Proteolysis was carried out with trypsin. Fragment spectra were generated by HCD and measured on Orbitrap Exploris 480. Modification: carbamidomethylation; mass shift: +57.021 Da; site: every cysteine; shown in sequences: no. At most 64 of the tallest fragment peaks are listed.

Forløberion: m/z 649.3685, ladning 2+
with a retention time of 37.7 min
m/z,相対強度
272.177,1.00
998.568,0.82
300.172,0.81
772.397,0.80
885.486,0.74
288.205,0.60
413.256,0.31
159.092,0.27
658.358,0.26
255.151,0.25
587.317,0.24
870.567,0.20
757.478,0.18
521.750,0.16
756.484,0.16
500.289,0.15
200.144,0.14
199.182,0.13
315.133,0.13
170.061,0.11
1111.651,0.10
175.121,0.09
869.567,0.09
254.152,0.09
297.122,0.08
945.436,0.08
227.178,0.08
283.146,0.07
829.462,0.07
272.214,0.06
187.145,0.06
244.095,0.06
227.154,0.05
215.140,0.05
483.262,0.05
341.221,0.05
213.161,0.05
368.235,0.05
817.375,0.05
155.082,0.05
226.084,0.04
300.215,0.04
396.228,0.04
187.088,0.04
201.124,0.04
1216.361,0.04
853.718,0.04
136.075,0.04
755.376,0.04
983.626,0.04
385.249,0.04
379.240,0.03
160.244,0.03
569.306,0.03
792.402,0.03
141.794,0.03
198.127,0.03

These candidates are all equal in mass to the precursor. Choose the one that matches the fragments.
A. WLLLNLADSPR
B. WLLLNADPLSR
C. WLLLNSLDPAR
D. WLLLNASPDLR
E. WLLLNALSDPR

WLLLNASPDLR, labeled D. In terms of matched b and y ions, the counts are 8 for A, 9 for B, 8 for C, 11 for D and 9 for E.

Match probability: 0.99
Explained peaks: y1 at 175.12; y2 at 288.21; y4 at 500.29; y5 at 587.32; y6 at 658.36; y7 at 772.40; y8 at 885.49; y9 at 998.57; y10 at 1111.65; b2 at 300.17; b3 at 413.26; y4-NH3 at 483.26; y5-H2O at 569.31; y7-NH3 at 755.38; a2 at 272.18; LL-CO internal at 199.18; LL internal at 227.18; LLN internal at 341.22; imm. W at 159.09